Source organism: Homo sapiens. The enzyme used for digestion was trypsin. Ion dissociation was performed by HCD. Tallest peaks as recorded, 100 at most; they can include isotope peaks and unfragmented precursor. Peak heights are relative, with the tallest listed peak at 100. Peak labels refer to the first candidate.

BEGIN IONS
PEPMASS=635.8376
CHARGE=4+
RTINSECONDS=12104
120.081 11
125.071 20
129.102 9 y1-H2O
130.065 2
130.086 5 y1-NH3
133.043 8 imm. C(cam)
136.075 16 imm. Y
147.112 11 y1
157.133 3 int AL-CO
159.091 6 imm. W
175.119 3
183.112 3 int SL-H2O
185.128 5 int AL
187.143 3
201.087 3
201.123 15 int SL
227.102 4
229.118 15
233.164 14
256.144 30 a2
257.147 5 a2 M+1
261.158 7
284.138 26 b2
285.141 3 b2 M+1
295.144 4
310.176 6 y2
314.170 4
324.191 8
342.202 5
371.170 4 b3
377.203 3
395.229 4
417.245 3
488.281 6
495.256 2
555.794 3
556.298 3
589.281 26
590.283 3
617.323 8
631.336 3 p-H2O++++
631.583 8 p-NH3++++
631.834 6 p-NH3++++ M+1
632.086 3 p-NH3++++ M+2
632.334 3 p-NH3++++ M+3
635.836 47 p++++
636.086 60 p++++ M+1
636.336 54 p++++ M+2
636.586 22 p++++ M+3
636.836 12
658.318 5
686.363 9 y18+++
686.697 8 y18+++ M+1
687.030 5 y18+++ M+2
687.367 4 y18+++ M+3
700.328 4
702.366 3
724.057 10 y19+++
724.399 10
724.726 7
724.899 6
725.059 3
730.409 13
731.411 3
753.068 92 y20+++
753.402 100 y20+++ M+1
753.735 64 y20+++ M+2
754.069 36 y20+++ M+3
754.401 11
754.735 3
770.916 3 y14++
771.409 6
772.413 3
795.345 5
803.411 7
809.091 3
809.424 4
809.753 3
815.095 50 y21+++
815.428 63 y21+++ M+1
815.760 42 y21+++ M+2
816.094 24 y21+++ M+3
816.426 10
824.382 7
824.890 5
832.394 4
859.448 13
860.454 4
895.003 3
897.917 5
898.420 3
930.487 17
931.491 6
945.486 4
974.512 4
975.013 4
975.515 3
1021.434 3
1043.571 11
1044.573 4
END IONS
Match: PWSLSC(cam)LRPAPPLRPSAALC(cam)YK, 90%
Modified residues: carbamidomethylation on C6 and carbamidomethylation on C20; Chemical formula: C115H182N32O29S2; Precursor mass error: +0.8 ppm; Share of listed intensity explained: 69%; Backbone bonds with an ion: 7 of 21; Taxon: Homo sapiens; Measured neutral mass: 2539.321 Da